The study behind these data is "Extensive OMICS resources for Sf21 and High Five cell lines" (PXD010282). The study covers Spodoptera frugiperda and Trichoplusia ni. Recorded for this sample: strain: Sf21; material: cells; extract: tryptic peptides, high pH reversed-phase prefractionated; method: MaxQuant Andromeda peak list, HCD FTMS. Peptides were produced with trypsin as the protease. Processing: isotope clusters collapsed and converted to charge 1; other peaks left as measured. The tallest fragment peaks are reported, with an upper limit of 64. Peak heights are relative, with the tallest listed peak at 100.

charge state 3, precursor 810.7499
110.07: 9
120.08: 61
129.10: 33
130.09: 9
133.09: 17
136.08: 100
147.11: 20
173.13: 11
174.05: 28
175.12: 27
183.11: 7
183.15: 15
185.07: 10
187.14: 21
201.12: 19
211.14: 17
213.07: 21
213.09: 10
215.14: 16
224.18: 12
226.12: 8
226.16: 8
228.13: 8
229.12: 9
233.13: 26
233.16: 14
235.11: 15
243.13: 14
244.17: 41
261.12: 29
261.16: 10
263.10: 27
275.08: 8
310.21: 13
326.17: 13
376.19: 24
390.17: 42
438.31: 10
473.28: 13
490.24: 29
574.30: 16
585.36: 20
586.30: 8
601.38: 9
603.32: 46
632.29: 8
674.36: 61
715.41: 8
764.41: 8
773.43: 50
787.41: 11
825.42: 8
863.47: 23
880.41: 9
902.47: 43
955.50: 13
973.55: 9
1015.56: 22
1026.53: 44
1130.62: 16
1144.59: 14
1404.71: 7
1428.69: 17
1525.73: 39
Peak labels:
120.08 imm(F)
136.08 imm(Y)
175.12 y1
183.15 internal PI-CO
201.12 internal EV-CO
211.14 internal PI
215.14 internal EL-CO
226.16 internal KP
228.13 internal LN
229.12 internal EV
233.13 internal YP-CO
235.11 a2
243.13 internal EL
261.12 internal YP
263.10 b2
310.21 internal PIV
376.19 y3
390.17 internal PYE
438.31 internal KPIV
473.28 internal PIVY
490.24 y4
586.30 y5-NH3
603.32 y5
632.29 internal PYELE
674.36 y6
773.43 y7
825.42 y14-NH3^2
863.47 b7
902.47 y8
1015.56 y9
1026.53 b8
1144.59 y10
1404.71 y12
ID: DFYKPIVYPYELEVALNSNR 99%
Modifications: none; Mass error: +0.5 ppm; Bond coverage: 12 of 19; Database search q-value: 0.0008; Order taken from the database: D1-F2, Y3-V7, P9-Y10, S18-N19